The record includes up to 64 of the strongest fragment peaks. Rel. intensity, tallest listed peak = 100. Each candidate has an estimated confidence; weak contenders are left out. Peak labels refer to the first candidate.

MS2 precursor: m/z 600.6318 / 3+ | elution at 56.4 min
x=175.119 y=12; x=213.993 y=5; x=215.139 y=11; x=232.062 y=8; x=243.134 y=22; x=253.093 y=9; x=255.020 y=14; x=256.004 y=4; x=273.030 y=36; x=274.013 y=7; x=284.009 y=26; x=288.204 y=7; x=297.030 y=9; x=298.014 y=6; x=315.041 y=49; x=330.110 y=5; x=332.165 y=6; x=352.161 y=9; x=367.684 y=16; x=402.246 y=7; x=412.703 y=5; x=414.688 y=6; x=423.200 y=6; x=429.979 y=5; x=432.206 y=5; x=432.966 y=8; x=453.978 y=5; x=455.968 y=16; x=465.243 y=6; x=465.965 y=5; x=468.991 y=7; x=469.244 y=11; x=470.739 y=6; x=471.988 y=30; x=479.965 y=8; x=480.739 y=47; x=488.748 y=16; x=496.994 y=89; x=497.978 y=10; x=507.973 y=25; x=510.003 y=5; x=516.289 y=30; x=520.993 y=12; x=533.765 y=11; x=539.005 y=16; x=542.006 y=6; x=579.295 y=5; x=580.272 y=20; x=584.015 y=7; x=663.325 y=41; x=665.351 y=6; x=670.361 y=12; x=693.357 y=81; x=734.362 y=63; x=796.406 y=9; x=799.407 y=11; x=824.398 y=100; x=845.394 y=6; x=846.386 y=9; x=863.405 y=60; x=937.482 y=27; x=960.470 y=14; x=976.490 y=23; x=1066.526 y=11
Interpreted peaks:
mz,ion
175.119,y1
215.139,LE-CO internal
243.134,LE internal
253.093,b2
288.204,y2
332.165,y5²⁺
352.161,b3
367.684,y6²⁺
402.246,y3
412.703,b7²⁺
423.200,y7-H2O²⁺
432.206,y7²⁺
465.243,b4
469.244,b8²⁺
488.748,y8²⁺
516.289,y4
533.765,b9²⁺
579.295,precursor-CH4SO³⁺
580.272,b5
663.325,y5
670.361,y6-CH4SO
693.357,b6
734.362,y6
796.406,a7
799.407,y7-CH4SO
824.398,b7
845.394,y7-H2O
846.386,y7-NH3
863.405,y7
937.482,b8
976.490,y8
1066.526,b9
Top candidate: DHVLDLMLEAM(ox)NNLR
Estimated confidence: 99%
Alternatives: n/a
Precursor mass error: +1.7 ppm
Explained intensity: 57%
Bonds covered: 13 of 14
Protein's organism: Homo sapiens
Order not fixed by the main ion series: D1-H2

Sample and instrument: This sample is of Homo sapiens origin. Cleaved with trypsin. Ion dissociation was performed by HCD.